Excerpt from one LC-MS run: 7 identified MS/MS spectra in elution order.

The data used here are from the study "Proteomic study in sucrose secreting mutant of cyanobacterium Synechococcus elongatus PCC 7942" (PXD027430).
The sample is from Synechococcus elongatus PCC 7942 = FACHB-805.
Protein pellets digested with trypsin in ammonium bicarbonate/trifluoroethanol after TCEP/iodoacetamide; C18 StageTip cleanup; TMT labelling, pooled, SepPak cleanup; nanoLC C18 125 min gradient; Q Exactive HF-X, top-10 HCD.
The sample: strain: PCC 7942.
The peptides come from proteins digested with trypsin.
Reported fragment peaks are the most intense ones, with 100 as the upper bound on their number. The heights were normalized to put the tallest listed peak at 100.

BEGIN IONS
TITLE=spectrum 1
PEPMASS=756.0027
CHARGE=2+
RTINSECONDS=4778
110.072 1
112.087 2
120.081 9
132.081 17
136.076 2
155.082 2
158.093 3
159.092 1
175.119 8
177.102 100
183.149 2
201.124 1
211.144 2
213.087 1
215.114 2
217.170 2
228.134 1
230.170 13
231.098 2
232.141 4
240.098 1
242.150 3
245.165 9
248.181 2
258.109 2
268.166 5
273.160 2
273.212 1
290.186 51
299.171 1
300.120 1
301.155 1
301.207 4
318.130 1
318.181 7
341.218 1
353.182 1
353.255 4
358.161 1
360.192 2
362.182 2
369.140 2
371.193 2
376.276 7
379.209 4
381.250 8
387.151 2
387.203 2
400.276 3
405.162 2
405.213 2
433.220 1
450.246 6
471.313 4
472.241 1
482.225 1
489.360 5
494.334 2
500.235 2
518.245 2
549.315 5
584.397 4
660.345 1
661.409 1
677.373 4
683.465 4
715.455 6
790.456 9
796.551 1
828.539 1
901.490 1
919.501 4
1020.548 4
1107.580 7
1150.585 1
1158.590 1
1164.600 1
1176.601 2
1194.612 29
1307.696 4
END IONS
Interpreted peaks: 230.17 [tag ion], 273.21 [a1], 301.21 [b1], 376.28 [y1], 400.28 [b2], 471.31 [b3], 489.36 [y2], 584.40 [b4], 683.47 [b5], 715.46 [y4], 796.55 [b6], 828.54 [y5]
Likeliest peptide: [TMT6plex]-AVALVIPELK[TMT6plex] [fairly high]
Monoisotopic mass: 1509.9900 Da
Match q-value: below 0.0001

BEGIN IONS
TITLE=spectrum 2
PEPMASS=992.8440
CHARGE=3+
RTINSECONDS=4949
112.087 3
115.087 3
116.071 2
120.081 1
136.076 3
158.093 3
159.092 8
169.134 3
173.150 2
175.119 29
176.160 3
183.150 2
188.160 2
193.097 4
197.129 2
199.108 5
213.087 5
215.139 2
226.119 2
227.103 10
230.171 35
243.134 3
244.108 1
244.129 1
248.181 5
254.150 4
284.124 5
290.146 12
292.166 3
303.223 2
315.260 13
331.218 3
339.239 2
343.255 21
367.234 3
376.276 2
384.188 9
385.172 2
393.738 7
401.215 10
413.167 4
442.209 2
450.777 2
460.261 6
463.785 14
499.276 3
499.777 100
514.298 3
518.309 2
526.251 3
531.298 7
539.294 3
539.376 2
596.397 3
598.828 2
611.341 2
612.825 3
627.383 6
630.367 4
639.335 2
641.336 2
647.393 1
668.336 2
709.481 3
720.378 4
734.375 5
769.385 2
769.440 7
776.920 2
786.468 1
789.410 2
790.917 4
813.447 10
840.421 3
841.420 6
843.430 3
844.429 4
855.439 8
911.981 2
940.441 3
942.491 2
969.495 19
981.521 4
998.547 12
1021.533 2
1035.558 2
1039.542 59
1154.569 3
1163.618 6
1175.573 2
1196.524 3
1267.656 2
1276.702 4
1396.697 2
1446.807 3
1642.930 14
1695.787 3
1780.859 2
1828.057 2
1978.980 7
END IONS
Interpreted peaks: 112.09 [imm(R-NH3)], 158.09 [y1-NH3], 159.09 [imm(W)], 175.12 [y1], 199.11 [int PE-CO], 213.09 [int PD], 215.14 [int LE-CO], 227.10 [int PE], 230.17 [tag ion], 243.13 [int LE], 244.11 [int GW], 284.12 [int PEG], 303.22 [a1], 331.22 [b1], 384.19 [y3-NH3], 393.74 [b5++], 401.22 [y3], 413.17 [int PEGE], 460.26 [b2], 499.78 [b7++], 514.30 [y4], 526.25 [int PEGEL], 531.30 [b3], 539.29 [b8-H2O++], 612.83 [b9++], 627.38 [y5], 630.37 [b4], 639.34 [int PEGELL], 641.34 [b10++], 734.38 [b11++], 769.44 [b5-NH3], 786.47 [b5], 790.92 [b12++], 813.45 [y7], 855.44 [b13++], 911.98 [b14++], 942.49 [y8], 969.50 [b15++], 981.52 [b7-NH3], 998.55 [b7], 1021.53 [y9-H2O], 1039.54 [y9], 1154.57 [y10], 1175.57 [b19++], 1267.66 [y11], 1396.70 [y12], 1978.98 [y17]
Likeliest peptide: [TMT6plex]-TEAVRPDPEGWLELDPEGELLPER [high]
Monoisotopic mass: 2975.5079 Da
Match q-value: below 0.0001
Protein: Single-stranded nucleic acid binding R3H (Synpcc7942_1618, Q31MS1)
Protein positions: 33-56
Probable second peptide in the scan: [TMT6plex]-LPVGIIGASGYGGVQLVR, charge 2, m/z 993.09; its peaks: 539.38 [b3], 596.40 [b4], 709.48 [b5], 1035.56 [y10], 1163.62 [y12], 1276.70 [y13], 1446.81 [y15], 1642.93 [y17]

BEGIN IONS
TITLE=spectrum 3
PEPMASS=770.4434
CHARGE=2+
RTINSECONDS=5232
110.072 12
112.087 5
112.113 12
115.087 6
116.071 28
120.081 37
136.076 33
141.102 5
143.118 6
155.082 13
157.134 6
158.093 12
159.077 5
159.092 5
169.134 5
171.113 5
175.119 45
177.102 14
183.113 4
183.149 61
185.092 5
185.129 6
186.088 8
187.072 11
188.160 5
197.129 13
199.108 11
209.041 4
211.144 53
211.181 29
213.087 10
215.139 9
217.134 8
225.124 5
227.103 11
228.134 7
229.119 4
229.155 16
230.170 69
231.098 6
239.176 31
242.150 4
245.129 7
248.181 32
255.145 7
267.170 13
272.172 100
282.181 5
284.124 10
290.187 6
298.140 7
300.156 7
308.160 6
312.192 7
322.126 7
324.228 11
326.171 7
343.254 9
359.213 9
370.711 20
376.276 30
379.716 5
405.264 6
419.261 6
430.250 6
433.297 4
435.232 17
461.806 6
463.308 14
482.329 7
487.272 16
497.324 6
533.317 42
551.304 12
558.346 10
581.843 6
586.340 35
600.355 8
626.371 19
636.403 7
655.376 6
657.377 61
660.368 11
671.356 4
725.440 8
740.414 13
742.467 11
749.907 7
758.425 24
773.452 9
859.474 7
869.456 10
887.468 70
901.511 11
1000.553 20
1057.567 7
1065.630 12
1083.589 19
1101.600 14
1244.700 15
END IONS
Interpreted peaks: 116.07 [y1], 211.14 [y2-H2O], 228.13 [int AGV], 229.16 [y2], 230.17 [tag ion], 312.19 [int ITP], 324.23 [y3-H2O], 359.21 [b1], 430.25 [b2], 487.27 [b3], 558.35 [a4], 586.34 [b4], 657.38 [b5], 740.41 [b6-H2O], 758.43 [b6], 859.47 [a7], 869.46 [b7-H2O], 887.47 [b7], 1000.55 [b8], 1083.59 [b9-H2O], 1101.60 [b9]
Likeliest peptide: [TMT6plex]-EAGVATEITPILP [high]
Monoisotopic mass: 1538.8759 Da
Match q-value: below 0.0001
Protein: Probable oxidoreductase (Synpcc7942_2596, Q31JZ3)
Protein positions: 341-353

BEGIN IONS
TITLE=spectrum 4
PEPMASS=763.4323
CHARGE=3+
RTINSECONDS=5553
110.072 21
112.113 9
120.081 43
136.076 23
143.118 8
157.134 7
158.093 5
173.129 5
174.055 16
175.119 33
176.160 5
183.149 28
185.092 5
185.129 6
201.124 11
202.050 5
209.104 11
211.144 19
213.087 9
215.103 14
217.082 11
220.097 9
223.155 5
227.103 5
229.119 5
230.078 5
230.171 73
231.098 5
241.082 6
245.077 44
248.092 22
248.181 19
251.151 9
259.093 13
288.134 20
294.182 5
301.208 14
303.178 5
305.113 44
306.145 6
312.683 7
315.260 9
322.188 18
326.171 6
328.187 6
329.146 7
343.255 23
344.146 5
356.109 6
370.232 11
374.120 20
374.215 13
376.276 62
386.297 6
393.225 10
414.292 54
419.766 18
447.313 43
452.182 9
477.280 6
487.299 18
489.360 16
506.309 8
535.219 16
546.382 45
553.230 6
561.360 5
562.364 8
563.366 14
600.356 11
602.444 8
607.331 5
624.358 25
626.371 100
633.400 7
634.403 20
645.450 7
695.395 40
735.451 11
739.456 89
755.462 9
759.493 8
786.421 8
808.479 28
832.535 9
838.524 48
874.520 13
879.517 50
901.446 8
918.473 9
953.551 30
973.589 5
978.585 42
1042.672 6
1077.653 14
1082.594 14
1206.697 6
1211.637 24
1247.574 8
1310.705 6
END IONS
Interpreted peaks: 110.07 [imm(H)], 157.13 [int AI-CO], 158.09 [y1-NH3], 175.12 [y1], 185.09 [int PD-CO], 185.13 [int AI], 201.12 [int DL-CO], 209.10 [int AH], 213.09 [int PD], 215.10 [int VD], 217.08 [int DE-CO], 223.16 [int HL-CO], 229.12 [int DL], 230.17 [tag ion], 231.10 [int EE-CO], 241.08 [int EE-H2O], 245.08 [int DE], 251.15 [int HL], 259.09 [int EE], 303.18 [y2], 312.68 [y5++], 315.26 [a1], 322.19 [int IAH], 326.17 [int PDL], 328.19 [int DLV], 343.26 [b1], 344.15 [int VDE], 356.11 [int DEE-H2O], 374.12 [int DEE], 374.22 [y3], 386.30 [a2], 393.23 [int AIAH], 414.29 [b2], 487.30 [y4], 607.33 [y5-NH3], 624.36 [y5], 626.37 [b4], 695.40 [y6], 739.46 [b5], 808.48 [y7], 838.52 [b6], 879.52 [y8], 953.55 [b7], 978.59 [y9], 1077.65 [y10], 1082.59 [b8], 1206.70 [y11], 1211.64 [b9], 1310.71 [b10]
Likeliest peptide: [TMT6plex]-IAPDLVDEEVVAIAHLAQR [high]
Monoisotopic mass: 2287.2739 Da
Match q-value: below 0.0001

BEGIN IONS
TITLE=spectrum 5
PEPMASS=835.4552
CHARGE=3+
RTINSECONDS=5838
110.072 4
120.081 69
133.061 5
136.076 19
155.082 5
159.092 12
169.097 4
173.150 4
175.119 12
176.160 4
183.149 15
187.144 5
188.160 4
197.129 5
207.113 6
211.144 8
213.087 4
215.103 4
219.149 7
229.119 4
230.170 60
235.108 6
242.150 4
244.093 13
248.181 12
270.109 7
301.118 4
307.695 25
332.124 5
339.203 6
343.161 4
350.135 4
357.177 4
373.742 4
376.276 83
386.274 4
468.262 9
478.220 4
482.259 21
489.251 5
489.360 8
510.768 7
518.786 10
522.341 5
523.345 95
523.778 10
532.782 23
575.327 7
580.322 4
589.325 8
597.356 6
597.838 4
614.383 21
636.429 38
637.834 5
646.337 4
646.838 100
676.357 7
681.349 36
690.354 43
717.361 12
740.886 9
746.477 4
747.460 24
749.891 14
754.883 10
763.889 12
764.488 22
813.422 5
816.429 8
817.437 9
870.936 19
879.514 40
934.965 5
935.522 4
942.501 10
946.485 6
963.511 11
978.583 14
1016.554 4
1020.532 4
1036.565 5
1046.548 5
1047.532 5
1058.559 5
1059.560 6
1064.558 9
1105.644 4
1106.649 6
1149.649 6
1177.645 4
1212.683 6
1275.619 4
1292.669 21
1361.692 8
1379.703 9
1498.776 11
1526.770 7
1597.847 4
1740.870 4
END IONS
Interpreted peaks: 120.08 [imm(F)], 136.08 [imm(Y)], 207.11 [int SF-CO], 215.10 [int VD], 229.12 [int LD], 230.17 [tag ion], 235.11 [int SF], 242.15 [int QL], 244.09 [int DQ], 307.70 [b3++], 332.12 [int YGE-H2O], 343.16 [int VDQ], 350.14 [int YGE], 357.18 [int DQL], 376.28 [y1], 386.27 [b1], 482.26 [b6++], 523.35 [y2], 523.78 [b7-H2O++], 532.78 [b7++], 580.32 [b8-H2O++], 589.33 [b8++], 597.36 [b3-NH3], 597.84 [y8-H2O++], 614.38 [b3], 636.43 [y3], 637.83 [b9-H2O++], 646.84 [b9++], 681.35 [b10-H2O++], 690.35 [b10++], 746.48 [y4-H2O], 747.46 [y4-NH3], 754.88 [b11-H2O++], 763.89 [b11++], 764.49 [y4], 813.42 [b12++], 817.44 [b5-NH3], 870.94 [b13++], 879.51 [y5], 934.97 [b14++], 946.49 [b6-NH3], 963.51 [b6], 978.58 [y6], 1036.57 [a7], 1046.55 [b7-H2O], 1047.53 [b7-NH3], 1064.56 [b7], 1149.65 [a8], 1177.65 [b8], 1212.68 [y8], 1292.67 [b9], 1361.69 [b10-H2O], 1379.70 [b10], 1498.78 [a11], 1526.77 [b11], 1740.87 [b13]
Likeliest peptide: [TMT6plex]-RLDYGETIDSFVDQLFK[TMT6plex] [high]
Monoisotopic mass: 2503.3364 Da
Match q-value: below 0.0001

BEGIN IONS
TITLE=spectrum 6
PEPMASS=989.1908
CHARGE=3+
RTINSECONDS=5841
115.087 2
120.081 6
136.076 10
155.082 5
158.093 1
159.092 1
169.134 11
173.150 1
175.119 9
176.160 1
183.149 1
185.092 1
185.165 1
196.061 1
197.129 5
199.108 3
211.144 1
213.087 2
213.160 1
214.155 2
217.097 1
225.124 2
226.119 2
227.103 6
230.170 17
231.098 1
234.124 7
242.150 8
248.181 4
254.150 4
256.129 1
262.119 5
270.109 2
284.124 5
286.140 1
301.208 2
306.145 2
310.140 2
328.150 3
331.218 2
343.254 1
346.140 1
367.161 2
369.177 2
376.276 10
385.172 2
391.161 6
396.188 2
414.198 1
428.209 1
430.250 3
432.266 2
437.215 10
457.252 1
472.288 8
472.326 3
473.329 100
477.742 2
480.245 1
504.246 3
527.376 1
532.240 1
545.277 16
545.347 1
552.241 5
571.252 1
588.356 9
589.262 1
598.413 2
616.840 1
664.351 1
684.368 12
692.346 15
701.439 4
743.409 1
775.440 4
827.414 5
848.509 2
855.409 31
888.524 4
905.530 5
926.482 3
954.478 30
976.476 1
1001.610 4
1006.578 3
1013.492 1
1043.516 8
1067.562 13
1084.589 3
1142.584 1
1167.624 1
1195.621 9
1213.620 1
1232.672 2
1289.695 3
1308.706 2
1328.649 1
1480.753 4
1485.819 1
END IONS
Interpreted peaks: 120.08 [imm(F)], 136.08 [imm(Y)], 155.08 [int GP], 169.13 [int PV-CO], 185.09 [int DP-CO], 185.17 [int VL-CO], 197.13 [int PV], 199.11 [int PE-CO], 213.09 [int DP], 213.16 [int VL], 214.16 [int LQ-CO], 227.10 [int PE], 230.17 [tag ion], 231.10 [int ET], 242.15 [int LQ], 254.15 [int PVG], 270.11 [int GDP], 284.12 [int GPE], 286.14 [int IGD], 301.21 [b1], 306.15 [int TGF], 310.14 [int PET-H2O], 328.15 [int PET], 369.18 [int GDPV], 376.28 [y1], 385.17 [int GPET], 414.20 [int QIGD], 430.25 [b2], 473.33 [y2], 480.25 [int PVGPE], 532.24 [int PETGF], 545.28 [b3], 588.36 [y3], 616.84 [y9++], 664.35 [a4], 692.35 [b4], 701.44 [y4], 743.41 [y12++], 827.41 [a5], 848.51 [y5], 855.41 [b5], 905.53 [y6], 926.48 [a6], 954.48 [b6], 1006.58 [y7], 1067.56 [b7], 1167.62 [a8], 1195.62 [b8], 1232.67 [y9], 1289.70 [y10], 1308.71 [b9], 1480.75 [b11], 1485.82 [y12]
Likeliest peptide: [TMT6plex]-AEDFYVLQIGDPVGPETGFIDPK[TMT6plex] [high]
Monoisotopic mass: 2964.5526 Da
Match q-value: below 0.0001

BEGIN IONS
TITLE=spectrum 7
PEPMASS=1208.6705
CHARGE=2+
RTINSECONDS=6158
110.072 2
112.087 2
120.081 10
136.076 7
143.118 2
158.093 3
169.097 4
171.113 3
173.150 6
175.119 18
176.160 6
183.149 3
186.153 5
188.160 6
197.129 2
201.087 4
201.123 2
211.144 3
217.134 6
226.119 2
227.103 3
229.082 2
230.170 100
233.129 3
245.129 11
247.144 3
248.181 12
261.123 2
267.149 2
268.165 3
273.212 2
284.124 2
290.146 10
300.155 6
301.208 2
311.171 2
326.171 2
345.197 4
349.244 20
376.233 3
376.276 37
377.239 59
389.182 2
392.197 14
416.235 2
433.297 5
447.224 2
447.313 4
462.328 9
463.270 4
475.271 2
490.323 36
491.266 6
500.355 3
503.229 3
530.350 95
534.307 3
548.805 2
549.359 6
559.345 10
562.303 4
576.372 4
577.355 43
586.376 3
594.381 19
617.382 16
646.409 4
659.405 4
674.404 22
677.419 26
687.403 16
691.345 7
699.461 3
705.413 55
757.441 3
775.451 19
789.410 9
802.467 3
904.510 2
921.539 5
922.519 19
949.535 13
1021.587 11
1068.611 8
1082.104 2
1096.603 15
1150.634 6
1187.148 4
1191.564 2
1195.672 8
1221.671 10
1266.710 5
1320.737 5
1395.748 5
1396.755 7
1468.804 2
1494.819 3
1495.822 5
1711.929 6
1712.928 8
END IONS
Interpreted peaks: 120.08 [imm(F)], 143.12 [int VA-CO], 171.11 [int VA], 201.09 [int AE], 201.12 [int LS], 217.13 [int PF-CO], 226.12 [int QP], 230.17 [tag ion], 245.13 [int PF], 247.14 [int FV], 300.16 [int VAE], 349.24 [a1], 376.28 [y1], 377.24 [b1], 392.20 [int PFF], 433.30 [y2], 447.22 [int FVAE], 462.33 [a2], 490.32 [b2], 491.27 [int PFFV], 530.35 [y3], 549.36 [a3], 559.35 [b3-H2O], 562.30 [int PFFVA], 577.36 [b3], 617.38 [y4], 674.40 [y5], 677.42 [a4], 687.40 [b4-H2O], 691.35 [int PFFVAE], 705.41 [b4], 757.44 [y6-H2O], 775.45 [y6], 802.47 [b5], 904.51 [y7-H2O], 921.54 [a6], 922.52 [y7], 949.54 [b6], 1021.59 [y8], 1068.61 [a7], 1096.60 [b7], 1150.63 [y9], 1195.67 [b8], 1221.67 [y10], 1266.71 [b9], 1320.74 [y11], 1395.75 [b10], 1396.76 [b10 13C], 1494.82 [b11], 1495.82 [b11 13C], 1711.93 [y14], 1712.93 [y14 13C]
Likeliest peptide: [TMT6plex]-FLSQPFFVAEVFTGSPGK[TMT6plex] [high]
Monoisotopic mass: 2415.3244 Da
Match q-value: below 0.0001
Protein: ATP synthase subunit beta (atpD, Q31KS4)
Protein positions: 420-437